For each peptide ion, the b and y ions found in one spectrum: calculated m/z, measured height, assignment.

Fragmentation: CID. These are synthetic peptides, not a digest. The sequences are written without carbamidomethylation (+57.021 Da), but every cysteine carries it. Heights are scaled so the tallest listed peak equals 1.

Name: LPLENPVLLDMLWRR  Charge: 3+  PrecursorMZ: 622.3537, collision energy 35
Mz 827.958 Int 1.000 (y(13) 2+)
Mz 771.417 Int 0.478 (y(12) 2+)
Mz 876.451 Int 0.418 (y(6))
Mz 876.485 Int 0.418 (y(14) 2+)
Mz 876.519 Int 0.418 (b(8))
Mz 706.895 Int 0.288 (y(11) 2+)
Mz 649.874 Int 0.187 (y(10) 2+)
Mz 381.216 Int 0.129 (y(5) 2+)
Mz 211.144 Int 0.064 (b(2))
Mz 761.424 Int 0.041 (y(5))
Mz 453.271 Int 0.035 (b(4))
Mz 567.314 Int 0.032 (b(5))
Mz 763.435 Int 0.029 (b(7))
Mz 1104.630 Int 0.025 (b(10))
Mz 845.971 Int 0.017 (b(14) 2+)
Mz 324.228 Int 0.015 (b(3))
Mz 495.271 Int 0.011 (y(7) 2+)
Mz 601.347 Int 0.010 (y(9) 2+)
Mz 517.299 Int 0.007 (y(3))
Mz 438.729 Int 0.006 (y(6) 2+)
Mz 1235.670 Int 0.002 (b(11))
Mz 630.383 Int 0.002 (y(4))
Mz 989.535 Int 0.001 (y(7))
Mz 989.603 Int 0.001 (b(9))
Mz 259.153 Int 0.001 (y(3) 2+)
Mz 315.695 Int 0.001 (y(4) 2+)
Mz 175.119 Int 0.001 (y(1))
Mz 1348.755 Int 0.001 (b(12))
Mz 1298.740 Int 0.001 (y(10))
Mz 1102.619 Int 0.001 (y(8))
Mz 331.220 Int 0.001 (y(2))

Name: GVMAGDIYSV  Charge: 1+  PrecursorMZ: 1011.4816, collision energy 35
Mz 807.371 Int 1.000 (b(8))
Mz 894.403 Int 0.674 (b(9))
Mz 644.307 Int 0.669 (b(7))
Mz 855.392 Int 0.331 (y(8))
Mz 724.351 Int 0.169 (y(7))
Mz 531.223 Int 0.105 (b(6))
Mz 653.314 Int 0.049 (y(6))
Mz 359.175 Int 0.021 (b(4))
Mz 481.266 Int 0.017 (y(4))
Mz 368.182 Int 0.012 (y(3))
Mz 416.196 Int 0.012 (b(5))
Mz 596.293 Int 0.007 (y(5))
Mz 288.138 Int 0.003 (b(3))
Mz 954.460 Int 0.001 (y(9))

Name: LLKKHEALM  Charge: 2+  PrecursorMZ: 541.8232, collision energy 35
Mz 467.298 Int 1.000 (b(8) 2+)
Mz 428.739 Int 0.255 (y(7) 2+)
Mz 856.471 Int 0.186 (y(7))
Mz 485.281 Int 0.179 (y(8) 2+)
Mz 410.756 Int 0.162 (b(7) 2+)
Mz 820.504 Int 0.154 (b(7))
Mz 600.281 Int 0.141 (y(5))
Mz 728.376 Int 0.141 (y(6))
Mz 483.365 Int 0.091 (b(4))
Mz 749.467 Int 0.073 (b(6))
Mz 263.142 Int 0.067 (y(2))
Mz 227.175 Int 0.056 (b(2))
Mz 933.588 Int 0.040 (b(8))
Mz 463.222 Int 0.025 (y(4))
Mz 355.270 Int 0.024 (b(3))
Mz 375.237 Int 0.019 (b(6) 2+)
Mz 620.424 Int 0.013 (b(5))
Mz 242.186 Int 0.012 (b(4) 2+)
Mz 334.180 Int 0.009 (y(3))
Mz 969.555 Int 0.008 (y(8))
Mz 310.716 Int 0.005 (b(5) 2+)

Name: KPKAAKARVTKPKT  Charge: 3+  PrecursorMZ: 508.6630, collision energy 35
Mz 698.443 Int 1.000 (y(13) 2+)
Mz 590.388 Int 0.487 (b(11) 2+)
Mz 649.917 Int 0.334 (y(12) 2+)
Mz 638.914 Int 0.299 (b(12) 2+)
Mz 585.870 Int 0.279 (y(11) 2+)
Mz 226.155 Int 0.178 (b(2))
Mz 550.351 Int 0.063 (y(10) 2+)
Mz 345.213 Int 0.060 (y(3))
Mz 415.266 Int 0.051 (y(7) 2+)
Mz 450.785 Int 0.031 (y(8) 2+)
Mz 354.250 Int 0.026 (b(3))
Mz 312.713 Int 0.019 (b(6) 2+)
Mz 624.419 Int 0.019 (b(6))
Mz 1051.673 Int 0.018 (b(10))
Mz 900.562 Int 0.017 (y(8))
Mz 425.287 Int 0.016 (b(4))
Mz 1099.695 Int 0.013 (y(10))

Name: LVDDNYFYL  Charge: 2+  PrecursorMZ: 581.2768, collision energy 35
Mz 1030.452 Int 1.000 (b(8))
Mz 867.388 Int 0.803 (b(7))
Mz 295.165 Int 0.597 (y(2))
Mz 442.234 Int 0.527 (y(3))
Mz 557.257 Int 0.470 (b(5))
Mz 720.320 Int 0.446 (b(6))
Mz 605.297 Int 0.212 (y(4))
Mz 443.214 Int 0.120 (b(4))
Mz 719.340 Int 0.059 (y(5))
Mz 949.394 Int 0.049 (y(7))
Mz 328.187 Int 0.035 (b(3))
Mz 213.160 Int 0.035 (b(2))
Mz 1048.462 Int 0.027 (y(8))
Mz 834.367 Int 0.013 (y(6))

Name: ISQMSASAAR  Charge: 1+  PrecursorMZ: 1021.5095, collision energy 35
Mz 821.393 Int 1.000 (y(8))
Mz 693.335 Int 0.939 (y(7))
Mz 847.398 Int 0.888 (b(9))
Mz 404.225 Int 0.745 (y(4))
Mz 562.294 Int 0.690 (y(6))
Mz 618.292 Int 0.642 (b(6))
Mz 908.425 Int 0.599 (y(9))
Mz 705.324 Int 0.428 (b(7))
Mz 776.361 Int 0.380 (b(8))
Mz 329.182 Int 0.365 (b(3))
Mz 475.262 Int 0.310 (y(5))
Mz 547.254 Int 0.184 (b(5))
Mz 317.193 Int 0.167 (y(3))
Mz 460.222 Int 0.109 (b(4))